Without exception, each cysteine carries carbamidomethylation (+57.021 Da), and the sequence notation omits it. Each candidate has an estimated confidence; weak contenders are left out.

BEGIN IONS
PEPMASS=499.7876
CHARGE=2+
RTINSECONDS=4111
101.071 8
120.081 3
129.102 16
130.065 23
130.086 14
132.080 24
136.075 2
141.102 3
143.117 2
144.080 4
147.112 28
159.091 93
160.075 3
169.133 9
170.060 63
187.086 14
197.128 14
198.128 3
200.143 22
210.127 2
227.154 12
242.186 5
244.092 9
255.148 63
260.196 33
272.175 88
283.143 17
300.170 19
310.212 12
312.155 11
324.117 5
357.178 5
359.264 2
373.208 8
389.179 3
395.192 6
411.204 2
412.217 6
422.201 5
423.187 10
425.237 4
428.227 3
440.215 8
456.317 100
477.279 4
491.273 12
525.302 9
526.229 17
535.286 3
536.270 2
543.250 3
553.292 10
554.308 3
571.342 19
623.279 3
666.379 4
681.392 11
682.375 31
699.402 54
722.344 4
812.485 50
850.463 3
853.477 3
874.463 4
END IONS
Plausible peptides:
* WLQDPVLK - confident, 99%
Modifications: none
Chemical formula: C48H75N11O12
Calculated mass: 997.5597 Da
Precursor error: +1.0 ppm
Intensity explained: 66%
Organism: Marchantia polymorpha
Order not fixed by the main ion series: none
Fragment matches:
101.071,immonium Q
129.102,y(1)-H2O
130.086,y(1)-NH3
147.112,y(1)
159.091,immonium W
169.133,int PV-CO
197.128,int PV
242.186,y(2)-H2O
244.092,int QD
260.196,y(2)
272.175,a(2)
300.170,b(2)
310.212,int PVL
312.155,int DPV
357.178,int LQD
359.264,y(3)
411.204,b(3)-NH3
425.237,int DPVL
428.227,b(3)
440.215,int QDPV
456.317,y(4)
491.273,precursor-NH3++
526.229,b(4)-NH3
543.250,b(4)
571.342,y(5)
623.279,b(5)-NH3
681.392,y(6)-H2O
682.375,y(6)-NH3
699.402,y(6)
722.344,b(6)-NH3
812.485,y(7)

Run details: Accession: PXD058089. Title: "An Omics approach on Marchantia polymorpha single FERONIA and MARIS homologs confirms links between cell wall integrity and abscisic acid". Biological source: Marchantia polymorpha. Sample conditions: run type: fraction series; material: thallus with rhizoids; pooled conditions: Tak-1, Tak-2, Mpfer-1, Mpmri-1; extract: strong cation exchange fractionation; fraction: SCX fraction 7. Digest: trypsin. Fragmentation by HCD; spectra measured on Q Exactive Plus.